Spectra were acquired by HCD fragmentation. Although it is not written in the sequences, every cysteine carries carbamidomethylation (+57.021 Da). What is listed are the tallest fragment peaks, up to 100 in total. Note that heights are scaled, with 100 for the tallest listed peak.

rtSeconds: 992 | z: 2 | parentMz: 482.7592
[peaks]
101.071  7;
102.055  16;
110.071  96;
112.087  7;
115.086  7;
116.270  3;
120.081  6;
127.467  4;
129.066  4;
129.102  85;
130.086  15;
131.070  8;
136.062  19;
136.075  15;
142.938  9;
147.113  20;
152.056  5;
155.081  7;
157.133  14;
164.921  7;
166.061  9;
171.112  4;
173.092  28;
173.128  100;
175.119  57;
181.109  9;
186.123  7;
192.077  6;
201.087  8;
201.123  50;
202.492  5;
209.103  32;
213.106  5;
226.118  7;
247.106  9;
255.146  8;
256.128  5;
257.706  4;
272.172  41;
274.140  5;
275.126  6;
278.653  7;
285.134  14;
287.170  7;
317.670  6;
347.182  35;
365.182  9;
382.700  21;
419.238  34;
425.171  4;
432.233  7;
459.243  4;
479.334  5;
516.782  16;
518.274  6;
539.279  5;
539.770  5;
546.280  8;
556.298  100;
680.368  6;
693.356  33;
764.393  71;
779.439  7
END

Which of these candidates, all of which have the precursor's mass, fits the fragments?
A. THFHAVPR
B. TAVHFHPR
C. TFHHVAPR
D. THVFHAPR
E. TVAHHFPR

Pick E, TVAHHFPR.

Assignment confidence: almost certain
Marked peaks:
y1	175.119
y2	272.172
y3	419.238
y4	556.298
y4(2+)	278.653
y6	764.393
y6(2+)	382.700
y7(2+)	432.233
b2	201.123
b5	546.280
y2-NH3	255.146
a2	173.128
internal-VA	171.112
internal-AH-CO	181.109
internal-AH	209.103
internal-HH	275.126
internal-HF	285.134
imm. H	110.071
imm. R-NH3	112.087
imm. F	120.081